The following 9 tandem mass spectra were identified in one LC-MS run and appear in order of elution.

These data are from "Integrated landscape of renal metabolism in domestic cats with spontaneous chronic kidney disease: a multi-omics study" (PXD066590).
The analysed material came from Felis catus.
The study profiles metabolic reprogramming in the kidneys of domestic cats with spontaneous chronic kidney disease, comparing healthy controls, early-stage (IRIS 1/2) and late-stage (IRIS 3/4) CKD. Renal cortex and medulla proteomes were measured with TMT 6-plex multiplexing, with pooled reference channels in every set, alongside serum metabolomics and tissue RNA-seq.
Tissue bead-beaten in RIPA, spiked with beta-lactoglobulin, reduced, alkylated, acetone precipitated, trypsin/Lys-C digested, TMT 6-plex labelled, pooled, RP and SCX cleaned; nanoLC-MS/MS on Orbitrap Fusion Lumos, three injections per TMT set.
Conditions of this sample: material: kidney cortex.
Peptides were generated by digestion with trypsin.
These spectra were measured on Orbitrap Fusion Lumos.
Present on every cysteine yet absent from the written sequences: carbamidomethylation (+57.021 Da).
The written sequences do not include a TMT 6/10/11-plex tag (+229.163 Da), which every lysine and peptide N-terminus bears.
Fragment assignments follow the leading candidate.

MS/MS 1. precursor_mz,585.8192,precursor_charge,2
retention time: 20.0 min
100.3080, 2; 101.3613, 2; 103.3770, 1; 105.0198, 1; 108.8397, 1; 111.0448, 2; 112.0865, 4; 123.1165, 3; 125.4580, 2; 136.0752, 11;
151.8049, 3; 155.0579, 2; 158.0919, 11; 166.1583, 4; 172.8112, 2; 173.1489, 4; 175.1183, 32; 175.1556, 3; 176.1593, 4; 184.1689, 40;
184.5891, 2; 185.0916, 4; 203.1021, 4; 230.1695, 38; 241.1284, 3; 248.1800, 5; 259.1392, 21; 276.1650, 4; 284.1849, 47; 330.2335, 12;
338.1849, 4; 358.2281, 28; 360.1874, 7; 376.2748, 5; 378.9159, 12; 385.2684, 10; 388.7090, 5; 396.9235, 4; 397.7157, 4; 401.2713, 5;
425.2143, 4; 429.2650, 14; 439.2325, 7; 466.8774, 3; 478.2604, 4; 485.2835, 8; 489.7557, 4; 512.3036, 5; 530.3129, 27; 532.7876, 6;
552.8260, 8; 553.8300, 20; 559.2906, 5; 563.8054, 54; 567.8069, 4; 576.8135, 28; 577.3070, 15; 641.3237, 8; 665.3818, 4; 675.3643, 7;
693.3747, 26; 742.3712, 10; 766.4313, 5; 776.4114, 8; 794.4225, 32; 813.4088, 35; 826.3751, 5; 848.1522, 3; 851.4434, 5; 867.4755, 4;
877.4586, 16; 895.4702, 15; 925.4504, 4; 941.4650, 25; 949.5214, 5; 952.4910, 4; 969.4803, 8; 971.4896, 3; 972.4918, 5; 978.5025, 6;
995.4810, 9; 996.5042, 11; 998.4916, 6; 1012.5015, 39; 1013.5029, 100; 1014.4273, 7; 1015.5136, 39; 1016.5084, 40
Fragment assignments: 175.1183 is y1 +R, 276.1650 is y2 +T, 478.2604 is y4 +TT, 641.3237 is y5 +Y, 742.3712 is y6 +T, 813.4088 is y7 +A, 358.2281 is b1 +Q, 429.2650 is b2 +A, 530.3129 is b3 +T, 693.3747 is b4 +Y, 794.4225 is b5 +T, 895.4702 is b6 +T, 158.0919 is y1-NH3, 259.1392 is y2-NH3, 360.1874 is y3-NH3, 512.3036 is b3-H2O, 675.3643 is b4-H2O, 776.4114 is b5-H2O, 877.4586 is b6-H2O, 978.5025 is b7-H2O, 330.2335 is a1, 401.2713 is a2, 665.3818 is a4, 766.4313 is a5, 867.4755 is a6, 576.8135 is prec-H2O++, 577.3070 is prec-NH3++, 112.0865 is immonium R-NH3, 136.0752 is immonium Y, 230.1695 is cleaved tag
Rank 1: QATYTTTR [almost certain]
PTMs: only the fixed ones; Mass error: -0.4 ppm; Matched intensity: 41%; Backbone bonds with an ion: 7 of 7

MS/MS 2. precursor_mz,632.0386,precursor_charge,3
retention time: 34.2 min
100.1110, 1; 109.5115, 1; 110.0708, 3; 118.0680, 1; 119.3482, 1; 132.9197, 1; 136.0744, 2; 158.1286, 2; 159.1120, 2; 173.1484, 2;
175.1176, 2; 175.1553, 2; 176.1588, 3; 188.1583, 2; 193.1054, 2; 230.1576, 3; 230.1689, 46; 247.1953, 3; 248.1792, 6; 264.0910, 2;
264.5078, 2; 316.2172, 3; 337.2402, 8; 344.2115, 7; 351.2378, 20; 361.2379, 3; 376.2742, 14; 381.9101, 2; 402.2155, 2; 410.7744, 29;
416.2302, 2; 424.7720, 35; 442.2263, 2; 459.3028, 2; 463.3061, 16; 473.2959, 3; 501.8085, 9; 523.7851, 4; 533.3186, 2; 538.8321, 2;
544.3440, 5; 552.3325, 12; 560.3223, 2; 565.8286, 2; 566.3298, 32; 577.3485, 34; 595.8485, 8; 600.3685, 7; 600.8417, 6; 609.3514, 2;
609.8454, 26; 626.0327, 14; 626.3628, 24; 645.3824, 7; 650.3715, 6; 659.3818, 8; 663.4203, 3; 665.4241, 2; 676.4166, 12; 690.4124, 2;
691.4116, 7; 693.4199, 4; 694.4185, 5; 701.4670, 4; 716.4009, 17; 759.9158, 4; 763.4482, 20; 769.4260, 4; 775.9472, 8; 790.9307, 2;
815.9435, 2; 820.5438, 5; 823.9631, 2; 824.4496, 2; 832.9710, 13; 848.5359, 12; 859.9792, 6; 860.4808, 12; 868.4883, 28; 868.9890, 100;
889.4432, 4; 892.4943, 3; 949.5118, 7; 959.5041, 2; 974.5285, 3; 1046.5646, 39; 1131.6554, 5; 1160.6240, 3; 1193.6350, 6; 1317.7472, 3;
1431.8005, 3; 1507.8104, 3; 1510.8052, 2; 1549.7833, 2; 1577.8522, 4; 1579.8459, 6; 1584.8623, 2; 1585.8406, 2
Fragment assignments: 376.2742 is y1 +K, 463.3061 is y2 +S, 577.3485 is y3 +N, 676.4166 is y4 +V, 763.4482 is y5 +S, 892.4943 is y6 +E, 949.5118 is y7 +G, 1046.5646 is y8 +P, 523.7851 is y8++, 1193.6350 is y9 +F, 775.9472 is y10++ +K, 344.2115 is b1 +N, 701.4670 is b2 +K, 351.2378 is b2++, 848.5359 is b3 +F, 424.7720 is b3++, 473.2959 is b4++ +P, 501.8085 is b5++ +G, 1131.6554 is b6 +E, 566.3298 is b6++, 609.8454 is b7++ +S, 1317.7472 is b8 +V, 659.3818 is b8++, 1431.8005 is b9 +N, 716.4009 is b9++, 759.9158 is b10++ +S, 560.3223 is y3-NH3, 600.8417 is b7-H2O++, 650.3715 is b8-H2O++, 316.2172 is a1, 820.5438 is a3, 626.0327 is prec-H2O+++, 626.3628 is prec-NH3+++, 230.1689 is cleaved tag
Rank 1: NKFPGESVNSK [almost certain]
PTMs: only the fixed ones; Mass error: +0.6 ppm; Matched intensity: 55%; Backbone bonds with an ion: 10 of 10

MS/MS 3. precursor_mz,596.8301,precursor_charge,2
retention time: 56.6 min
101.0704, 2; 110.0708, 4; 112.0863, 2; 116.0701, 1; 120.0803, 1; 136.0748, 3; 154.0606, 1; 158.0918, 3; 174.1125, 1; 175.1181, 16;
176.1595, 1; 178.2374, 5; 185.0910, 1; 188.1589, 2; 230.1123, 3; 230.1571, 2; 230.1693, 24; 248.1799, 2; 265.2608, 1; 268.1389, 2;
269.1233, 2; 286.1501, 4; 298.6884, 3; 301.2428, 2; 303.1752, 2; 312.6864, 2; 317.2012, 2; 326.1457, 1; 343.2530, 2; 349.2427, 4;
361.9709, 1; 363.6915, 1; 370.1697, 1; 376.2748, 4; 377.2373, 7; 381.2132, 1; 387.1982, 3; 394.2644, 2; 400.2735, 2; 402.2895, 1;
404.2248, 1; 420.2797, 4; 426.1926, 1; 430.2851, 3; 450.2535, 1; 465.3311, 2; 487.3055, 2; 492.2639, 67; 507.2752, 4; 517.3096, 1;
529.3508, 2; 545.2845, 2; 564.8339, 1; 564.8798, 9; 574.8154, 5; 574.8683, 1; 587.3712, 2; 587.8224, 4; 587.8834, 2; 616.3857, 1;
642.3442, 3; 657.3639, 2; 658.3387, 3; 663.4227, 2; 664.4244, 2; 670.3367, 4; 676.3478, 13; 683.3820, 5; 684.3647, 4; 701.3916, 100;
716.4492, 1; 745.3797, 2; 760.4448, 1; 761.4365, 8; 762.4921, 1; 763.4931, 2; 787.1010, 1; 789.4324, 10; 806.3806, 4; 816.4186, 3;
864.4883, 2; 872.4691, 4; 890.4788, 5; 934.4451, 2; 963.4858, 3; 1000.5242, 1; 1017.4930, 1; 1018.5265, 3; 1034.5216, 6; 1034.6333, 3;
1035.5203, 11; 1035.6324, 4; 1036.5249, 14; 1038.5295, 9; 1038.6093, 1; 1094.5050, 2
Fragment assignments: 175.1181 is y1 +R, 303.1752 is y2 +Q, 404.2248 is y3 +T, 517.3096 is y4 +L, 701.3916 is y6 +PS, 816.4186 is y7 +D, 377.2373 is b1 +F, 492.2639 is b2 +D, 676.3478 is b4 +PS, 789.4324 is b5 +L, 890.4788 is b6 +T, 158.0918 is y1-NH3, 286.1501 is y2-NH3, 387.1982 is y3-NH3, 683.3820 is y6-H2O, 684.3647 is y6-NH3, 658.3387 is b4-H2O, 872.4691 is b6-H2O, 1000.5242 is b7-H2O, 349.2427 is a1, 761.4365 is a5, 587.8224 is prec-H2O++, 185.0910 is internal-PS, 230.1123 is internal-TQ, 101.0704 is immonium Q, 112.0863 is immonium R-NH3, 120.0803 is immonium F, 230.1693 is cleaved tag
Rank 1: FDPSLTQR [almost certain]
PTMs: only the fixed ones; Mass error: +0.5 ppm; Matched intensity: 63%; Backbone bonds with an ion: 6 of 7
Probably co-isolated: SLVSVTK/2 at m/z 596.39, with 376.2748 is y1, 430.2851 is b2, 529.3508 is b3, 616.3857 is b4, 663.4227 is y4, 762.4921 is y5

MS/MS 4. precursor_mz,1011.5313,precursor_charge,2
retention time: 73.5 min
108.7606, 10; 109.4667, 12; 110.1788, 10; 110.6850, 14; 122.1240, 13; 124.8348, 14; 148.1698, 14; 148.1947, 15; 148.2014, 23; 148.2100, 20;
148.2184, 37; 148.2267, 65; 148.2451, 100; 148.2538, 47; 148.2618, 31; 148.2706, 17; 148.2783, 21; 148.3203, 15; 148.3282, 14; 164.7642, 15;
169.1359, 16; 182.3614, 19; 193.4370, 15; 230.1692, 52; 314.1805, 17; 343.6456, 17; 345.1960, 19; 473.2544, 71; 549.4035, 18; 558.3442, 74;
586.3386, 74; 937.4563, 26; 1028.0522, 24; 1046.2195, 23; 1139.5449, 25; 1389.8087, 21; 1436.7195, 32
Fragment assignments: 937.4563 is y6, 1139.5449 is y8 +TT, 1436.7195 is y11 +PLS, 345.1960 is b1 +D, 473.2544 is b3 +AG, 586.3386 is b4 +L, 558.3442 is a4, 230.1692 is cleaved tag
Rank 1: DAGLPLSTTSNEACK [highly likely]
PTMs: only the fixed ones; Mass error: -1.2 ppm; Matched intensity: 36%; Backbone bonds with an ion: 5 of 14

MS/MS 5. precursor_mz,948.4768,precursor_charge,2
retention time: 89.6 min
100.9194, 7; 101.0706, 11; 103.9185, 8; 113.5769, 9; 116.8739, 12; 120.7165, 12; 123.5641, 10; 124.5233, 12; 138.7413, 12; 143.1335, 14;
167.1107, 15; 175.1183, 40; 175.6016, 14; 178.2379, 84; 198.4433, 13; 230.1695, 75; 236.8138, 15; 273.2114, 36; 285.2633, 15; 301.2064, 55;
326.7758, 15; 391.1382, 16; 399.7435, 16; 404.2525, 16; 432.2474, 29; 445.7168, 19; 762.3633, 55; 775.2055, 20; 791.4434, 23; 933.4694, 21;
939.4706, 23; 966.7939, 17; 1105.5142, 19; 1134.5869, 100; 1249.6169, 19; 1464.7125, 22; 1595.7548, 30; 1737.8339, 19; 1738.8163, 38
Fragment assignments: 175.1183 is y1 +R, 791.4434 is y6, 1134.5869 is y10, 1249.6169 is y11 +D, 1464.7125 is y13 +SQ, 1595.7548 is y14 +M, 301.2064 is b1 +A, 432.2474 is b2 +M, 762.3633 is b5 +SQD, 1105.5142 is b9, 273.2114 is a1, 404.2525 is a2, 939.4706 is prec-H2O++, 101.0706 is immonium Q, 230.1695 is cleaved tag
Rank 1: AMSQDGASQFQEVIR [highly likely]
PTMs: only the fixed ones; Mass error: -1.0 ppm; Matched intensity: 56%; Backbone bonds with an ion: 6 of 14

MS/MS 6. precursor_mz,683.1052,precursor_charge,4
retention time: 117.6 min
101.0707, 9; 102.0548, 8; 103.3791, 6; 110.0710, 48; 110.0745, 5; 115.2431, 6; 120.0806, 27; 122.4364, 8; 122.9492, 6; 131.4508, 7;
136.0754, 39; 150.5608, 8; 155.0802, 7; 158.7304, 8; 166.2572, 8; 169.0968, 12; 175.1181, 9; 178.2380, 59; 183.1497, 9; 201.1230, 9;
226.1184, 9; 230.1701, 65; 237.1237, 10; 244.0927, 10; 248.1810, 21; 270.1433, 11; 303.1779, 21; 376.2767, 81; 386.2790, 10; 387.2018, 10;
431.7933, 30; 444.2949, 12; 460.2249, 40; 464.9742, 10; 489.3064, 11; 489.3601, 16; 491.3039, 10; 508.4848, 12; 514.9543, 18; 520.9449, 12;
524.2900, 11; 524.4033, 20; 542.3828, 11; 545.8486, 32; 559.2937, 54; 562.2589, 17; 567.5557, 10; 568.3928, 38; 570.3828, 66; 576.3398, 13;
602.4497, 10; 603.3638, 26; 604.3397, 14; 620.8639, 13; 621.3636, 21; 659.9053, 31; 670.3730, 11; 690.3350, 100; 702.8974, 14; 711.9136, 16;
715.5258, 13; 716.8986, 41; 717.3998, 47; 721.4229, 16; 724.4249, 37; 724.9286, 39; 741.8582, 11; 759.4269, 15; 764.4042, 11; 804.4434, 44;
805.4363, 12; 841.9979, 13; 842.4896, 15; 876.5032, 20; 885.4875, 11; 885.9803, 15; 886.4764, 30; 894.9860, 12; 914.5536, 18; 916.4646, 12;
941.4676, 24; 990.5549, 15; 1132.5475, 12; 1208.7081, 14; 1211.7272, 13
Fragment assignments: 376.2767 is y1 +K, 431.7933 is y3++ +KE, 489.3064 is y4++ +D, 545.8486 is y5++ +L, 603.3638 is y6++ +D, 659.9053 is y7++ +I, 724.4249 is y8++ +E, 804.4434 is y9++ +C, 885.9803 is y10++ +Y, 460.2249 is b2 +DD, 559.2937 is b3 +V, 690.3350 is b4 +M, 941.4676 is b7-H2O, 270.1433 is internal-PAT, 102.0548 is immonium E, 136.0754 is immonium Y, 230.1701 is cleaved tag, 724.9286 is y8++ isotope, 886.4764 is y10++ isotope
Rank 1: DDVMPATYCEIDLDKEK [almost certain]
PTMs: only the fixed ones; Mass error: +0.3 ppm; Matched intensity: 41%; Backbone bonds with an ion: 12 of 16

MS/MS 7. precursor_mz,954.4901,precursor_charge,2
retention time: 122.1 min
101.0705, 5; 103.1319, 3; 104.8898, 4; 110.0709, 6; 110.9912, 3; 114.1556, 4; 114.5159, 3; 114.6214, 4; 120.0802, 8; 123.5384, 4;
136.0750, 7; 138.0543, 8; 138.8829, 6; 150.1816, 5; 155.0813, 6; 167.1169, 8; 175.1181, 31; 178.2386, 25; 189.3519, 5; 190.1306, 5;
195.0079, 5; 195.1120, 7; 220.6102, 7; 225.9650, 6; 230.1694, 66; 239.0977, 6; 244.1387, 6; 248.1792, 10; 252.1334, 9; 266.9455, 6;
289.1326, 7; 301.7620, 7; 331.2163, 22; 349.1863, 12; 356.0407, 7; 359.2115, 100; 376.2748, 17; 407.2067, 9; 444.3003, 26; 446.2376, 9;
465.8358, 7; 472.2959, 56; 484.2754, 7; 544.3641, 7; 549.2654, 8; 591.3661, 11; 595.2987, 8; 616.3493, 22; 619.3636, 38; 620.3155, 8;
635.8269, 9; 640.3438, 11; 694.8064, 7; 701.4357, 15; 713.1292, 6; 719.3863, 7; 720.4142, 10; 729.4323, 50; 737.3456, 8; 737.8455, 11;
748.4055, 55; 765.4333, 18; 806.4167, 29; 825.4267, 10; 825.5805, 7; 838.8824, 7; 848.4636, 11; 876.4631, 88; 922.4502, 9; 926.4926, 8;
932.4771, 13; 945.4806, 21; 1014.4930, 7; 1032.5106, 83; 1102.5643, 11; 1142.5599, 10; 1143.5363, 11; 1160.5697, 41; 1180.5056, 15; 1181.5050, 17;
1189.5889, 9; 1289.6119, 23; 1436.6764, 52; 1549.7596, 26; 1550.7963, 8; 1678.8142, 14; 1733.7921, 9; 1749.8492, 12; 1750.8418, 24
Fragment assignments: 175.1181 is y1 +R, 407.2067 is y3 +TM, 620.3155 is y5 +VN, 719.3863 is y6 +V, 806.4167 is y7 +S, 1032.5106 is y9 +PE, 1160.5697 is y10 +Q, 1289.6119 is y11 +E, 1436.6764 is y12 +F, 1549.7596 is y13 +I, 359.2115 is b1 +E, 472.2959 is b2 +I, 619.3636 is b3 +F, 748.4055 is b4 +E, 876.4631 is b5 +Q, 1102.5643 is b7 +PE, 1189.5889 is b8 +S, 289.1326 is y2-NH3, 1014.4930 is y9-H2O, 1142.5599 is y10-H2O, 1143.5363 is y10-NH3, 331.2163 is a1, 444.3003 is a2, 591.3661 is a3, 720.4142 is a4, 848.4636 is a5, 945.4806 is prec-H2O++, 101.0705 is immonium Q, 120.0802 is immonium F, 230.1694 is cleaved tag
Rank 1: EIFEQPESVVNTMR [almost certain]
PTMs: only the fixed ones; Mass error: -0.3 ppm; Matched intensity: 61%; Backbone bonds with an ion: 10 of 13

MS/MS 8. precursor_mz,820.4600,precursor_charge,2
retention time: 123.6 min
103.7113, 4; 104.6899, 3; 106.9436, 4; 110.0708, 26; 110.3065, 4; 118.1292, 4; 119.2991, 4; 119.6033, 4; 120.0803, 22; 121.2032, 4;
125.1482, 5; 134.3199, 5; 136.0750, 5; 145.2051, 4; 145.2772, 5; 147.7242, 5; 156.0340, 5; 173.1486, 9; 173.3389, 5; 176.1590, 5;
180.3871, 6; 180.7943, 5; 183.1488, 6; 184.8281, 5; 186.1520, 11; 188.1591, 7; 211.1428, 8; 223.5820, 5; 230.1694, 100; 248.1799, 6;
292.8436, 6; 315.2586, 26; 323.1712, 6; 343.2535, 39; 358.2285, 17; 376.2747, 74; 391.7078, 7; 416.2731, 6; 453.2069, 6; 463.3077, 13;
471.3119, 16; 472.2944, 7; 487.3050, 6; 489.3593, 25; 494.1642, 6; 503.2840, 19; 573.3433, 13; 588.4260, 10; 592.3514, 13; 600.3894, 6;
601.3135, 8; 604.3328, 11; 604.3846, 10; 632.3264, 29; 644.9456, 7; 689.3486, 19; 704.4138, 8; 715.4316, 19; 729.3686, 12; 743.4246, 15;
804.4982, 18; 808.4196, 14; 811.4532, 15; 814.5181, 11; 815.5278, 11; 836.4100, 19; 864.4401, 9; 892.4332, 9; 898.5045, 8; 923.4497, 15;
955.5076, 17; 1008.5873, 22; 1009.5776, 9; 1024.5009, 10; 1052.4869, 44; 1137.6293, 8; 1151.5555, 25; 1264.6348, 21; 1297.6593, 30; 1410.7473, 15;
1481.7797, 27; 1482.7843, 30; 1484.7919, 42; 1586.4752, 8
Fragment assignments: 376.2747 is y1 +K, 489.3593 is y2 +L, 588.4260 is y3 +V, 804.4982 is y5 +SE, 1008.5873 is y7 +GF, 1137.6293 is y8 +E, 1297.6593 is y9 +C, 343.2535 is b1 +L, 503.2840 is b2 +C, 632.3264 is b3 +E, 689.3486 is b4 +G, 836.4100 is b5 +F, 923.4497 is b6 +S, 1052.4869 is b7 +E, 1151.5555 is b8 +V, 1264.6348 is b9 +L, 315.2586 is a1, 604.3328 is a3, 808.4196 is a5, 811.4532 is prec-H2O++, 120.0803 is immonium F, 230.1694 is cleaved tag
Rank 1: LCEGFSEVLK [almost certain]
PTMs: only the fixed ones; Mass error: -0.1 ppm; Matched intensity: 51%; Backbone bonds with an ion: 9 of 9
Probably co-isolated: AANDAGYFNNEM[Oxidation]VPIEVK/3 at m/z 819.42, with 601.3135 is b4, 604.3846 is y3, 729.3686 is b6, 814.5181 is y5, 892.4332 is b7

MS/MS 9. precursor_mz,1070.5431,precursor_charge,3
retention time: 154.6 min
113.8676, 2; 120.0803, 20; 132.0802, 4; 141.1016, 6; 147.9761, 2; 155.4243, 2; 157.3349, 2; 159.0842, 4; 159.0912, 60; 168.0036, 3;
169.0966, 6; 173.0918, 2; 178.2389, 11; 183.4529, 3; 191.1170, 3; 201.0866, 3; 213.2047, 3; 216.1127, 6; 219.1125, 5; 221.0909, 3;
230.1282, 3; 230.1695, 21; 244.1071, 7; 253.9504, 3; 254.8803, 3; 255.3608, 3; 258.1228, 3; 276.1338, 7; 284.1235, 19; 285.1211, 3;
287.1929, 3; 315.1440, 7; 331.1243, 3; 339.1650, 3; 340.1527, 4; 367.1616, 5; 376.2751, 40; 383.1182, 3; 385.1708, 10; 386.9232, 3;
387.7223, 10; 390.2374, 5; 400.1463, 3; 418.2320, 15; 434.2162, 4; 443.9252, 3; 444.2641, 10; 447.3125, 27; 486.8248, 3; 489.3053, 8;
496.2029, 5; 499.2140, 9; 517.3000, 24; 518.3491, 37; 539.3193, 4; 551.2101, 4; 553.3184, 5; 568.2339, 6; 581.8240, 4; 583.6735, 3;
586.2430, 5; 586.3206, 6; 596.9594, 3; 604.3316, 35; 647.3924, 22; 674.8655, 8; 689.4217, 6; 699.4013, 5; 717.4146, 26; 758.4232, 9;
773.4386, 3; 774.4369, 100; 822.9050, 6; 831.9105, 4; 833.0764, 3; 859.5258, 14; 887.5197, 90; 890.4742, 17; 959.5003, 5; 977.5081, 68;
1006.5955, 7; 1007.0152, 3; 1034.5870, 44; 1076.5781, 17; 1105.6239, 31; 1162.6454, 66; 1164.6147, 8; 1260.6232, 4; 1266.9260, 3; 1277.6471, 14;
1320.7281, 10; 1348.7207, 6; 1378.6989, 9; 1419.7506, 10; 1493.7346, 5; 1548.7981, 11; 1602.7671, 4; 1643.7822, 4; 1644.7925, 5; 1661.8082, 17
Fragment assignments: 376.2751 is y1 +K, 447.3125 is y2 +A, 518.3491 is y3 +A, 647.3924 is y4 +E, 890.4742 is y6 +DQ, 977.5081 is y7 +S, 1076.5781 is y8 +V, 1277.6471 is y10 +NS, 1378.6989 is y11 +T, 1493.7346 is y12 +D, 1661.8082 is y14 +PA, 287.1929 is b1 +G, 418.2320 is b2 +M, 517.3000 is b3 +V, 604.3316 is b4 +S, 717.4146 is b5 +L, 774.4369 is b6 +G, 887.5197 is b7 +I, 1034.5870 is b8 +F, 1105.6239 is b9 +A, 1162.6454 is b10 +G, 1348.7207 is b11 +W, 1419.7506 is b12 +A, 1548.7981 is b13 +E, 758.4232 is y5-NH3, 959.5003 is y7-H2O, 1260.6232 is y10-NH3, 1644.7925 is y14-NH3, 822.9050 is y14-NH3++, 586.3206 is b4-H2O, 699.4013 is b5-H2O, 390.2374 is a2, 489.3053 is a3, 689.4217 is a5, 859.5258 is a7, 1006.5955 is a8, 1320.7281 is a11, 141.1016 is internal-PA-CO, 169.0966 is internal-PA, 173.0918 is internal-AE-CO, 191.1170 is internal-FA-CO, 201.0866 is internal-AE, 216.1127 is internal-GW-CO, 219.1125 is internal-FA, 230.1282 is internal-WA-CO, 244.1071 is internal-GW, 258.1228 is internal-WA, 276.1338 is internal-FAG, 284.1235 is internal-PAD, 315.1440 is internal-AGW, 331.1243 is internal-DTN, 385.1708 is internal-PADT, 499.2140 is internal-PADTN, 586.2430 is internal-PADTNS, 120.0803 is immonium F, 159.0912 is immonium W, 230.1695 is cleaved tag
Rank 1: GMVSLGIFAGWAEPADTNSVSDQEAAK [almost certain]
PTMs: only the fixed ones; Mass error: -1.3 ppm; Matched intensity: 85%; Backbone bonds with an ion: 23 of 26